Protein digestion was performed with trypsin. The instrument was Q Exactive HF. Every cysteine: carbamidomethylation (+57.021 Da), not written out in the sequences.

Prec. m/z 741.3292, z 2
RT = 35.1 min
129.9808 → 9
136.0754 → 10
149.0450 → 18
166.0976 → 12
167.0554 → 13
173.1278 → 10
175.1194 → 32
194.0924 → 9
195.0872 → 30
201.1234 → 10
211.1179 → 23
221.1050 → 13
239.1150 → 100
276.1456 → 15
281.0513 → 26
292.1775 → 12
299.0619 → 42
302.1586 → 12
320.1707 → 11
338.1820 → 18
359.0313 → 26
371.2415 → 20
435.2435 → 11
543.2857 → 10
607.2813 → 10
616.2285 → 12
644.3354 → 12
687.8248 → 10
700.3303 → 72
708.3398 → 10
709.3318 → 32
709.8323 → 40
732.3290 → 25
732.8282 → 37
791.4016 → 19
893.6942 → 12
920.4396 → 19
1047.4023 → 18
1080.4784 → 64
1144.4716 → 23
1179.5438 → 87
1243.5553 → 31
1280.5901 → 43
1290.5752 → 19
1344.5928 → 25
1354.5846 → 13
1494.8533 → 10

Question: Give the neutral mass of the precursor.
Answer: The calculation (m/z − 1.00728) × 2 returns 1480.644 Da.

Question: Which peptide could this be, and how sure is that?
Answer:
1. HTVCEFTGDIM(ox)R, 99%

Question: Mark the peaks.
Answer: 175.1194 is y1, 211.1179 is a2, 221.1050 is b2-18, 239.1150 is b2, 320.1707 is b3-18, 338.1820 is b3, 371.2415 is y3-64, 435.2435 is y3, 543.2857 is y5-64, 607.2813 is y5, 644.3354 is y6-64, 708.3398 is y6, 709.3318 is parent-64(2+), 709.8323 is parent-64(2+) iso1, 732.3290 is parent-18(2+), 732.8282 is parent-17(2+), 791.4016 is y7-64, 1047.4023 is b9, 1080.4784 is y9-64, 1144.4716 is y9, 1179.5438 is y10-64, 1243.5553 is y10, 1280.5901 is y11-64, 1344.5928 is y11

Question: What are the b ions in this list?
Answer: b2, b3 and b9.

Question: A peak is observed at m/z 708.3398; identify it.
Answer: The ion at m/z 708.3398 is y6, corresponding to the last 6 residues (TGDIMR), charge 1+.

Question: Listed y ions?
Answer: y1, y3, y5, y6, y9, y10 and y11.